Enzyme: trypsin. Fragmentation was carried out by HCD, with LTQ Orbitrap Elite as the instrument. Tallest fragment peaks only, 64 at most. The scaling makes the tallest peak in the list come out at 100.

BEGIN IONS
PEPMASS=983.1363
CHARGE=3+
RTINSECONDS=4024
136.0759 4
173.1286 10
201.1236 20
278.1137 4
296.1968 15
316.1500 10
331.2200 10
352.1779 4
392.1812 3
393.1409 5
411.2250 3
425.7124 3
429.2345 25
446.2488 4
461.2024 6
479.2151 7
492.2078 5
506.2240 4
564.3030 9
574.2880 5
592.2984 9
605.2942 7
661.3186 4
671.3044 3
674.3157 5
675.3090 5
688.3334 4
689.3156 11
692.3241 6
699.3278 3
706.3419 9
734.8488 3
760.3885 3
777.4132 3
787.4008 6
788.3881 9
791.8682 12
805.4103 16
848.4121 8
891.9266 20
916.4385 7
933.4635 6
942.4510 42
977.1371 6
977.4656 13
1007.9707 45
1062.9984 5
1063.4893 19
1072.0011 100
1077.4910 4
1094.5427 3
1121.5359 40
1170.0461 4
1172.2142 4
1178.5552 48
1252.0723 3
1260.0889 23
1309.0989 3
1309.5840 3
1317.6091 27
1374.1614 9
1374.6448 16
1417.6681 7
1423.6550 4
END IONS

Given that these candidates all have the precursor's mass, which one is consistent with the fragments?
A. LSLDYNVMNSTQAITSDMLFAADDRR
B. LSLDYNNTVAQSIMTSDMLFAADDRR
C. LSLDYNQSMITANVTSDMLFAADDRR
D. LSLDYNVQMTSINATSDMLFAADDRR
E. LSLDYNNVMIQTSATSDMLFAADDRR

D
b and y ions with a match: 19 for A, 17 for B, 18 for C, 25 for D and 18 for E.

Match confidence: 99%
Fragment matches: 136.0759 imm(Y) | 173.1286 a2 | 201.1236 b2 | 278.1137 internal-YN | 296.1968 b3-H2O | 316.1500 internal-SLD | 331.2200 y2 | 352.1779 y6(2+) | 392.1812 internal-LDY | 393.1409 internal-DYN | 411.2250 b4-H2O | 425.7124 y7(2+) | 429.2345 b4 | 446.2488 y3 | 479.2151 internal-SLDY | 492.2078 internal-DYNV | 506.2240 internal-LDYN | 564.3030 a5 | 574.2880 b5-H2O | 592.2984 b5 | 605.2942 y10(2+) | 688.3334 b6-H2O | 689.3156 b6-NH3 | 699.3278 y12(2+) | 706.3419 b6 | 734.8488 y13(2+) | 777.4132 a7 | 787.4008 b7-H2O | 788.3881 b7-NH3 | 791.8682 y14(2+) | 805.4103 b7 | 848.4121 y15(2+) | 891.9266 y16(2+) | 916.4385 b8-NH3 | 933.4635 b8 | 942.4510 y17(2+) | 977.1371 prec-H2O(3+) | 977.4656 prec-NH3(3+) | 1007.9707 y18(2+) | 1062.9984 y19-H2O(2+) | 1063.4893 y19-NH3(2+) | 1072.0011 y19(2+) | 1094.5427 y9 | 1121.5359 y20(2+) | 1170.0461 y21-NH3(2+) | 1178.5552 y21(2+) | 1260.0889 y22(2+) | 1309.0989 y23-NH3(2+) | 1317.6091 y23(2+) | 1417.6681 y25(2+)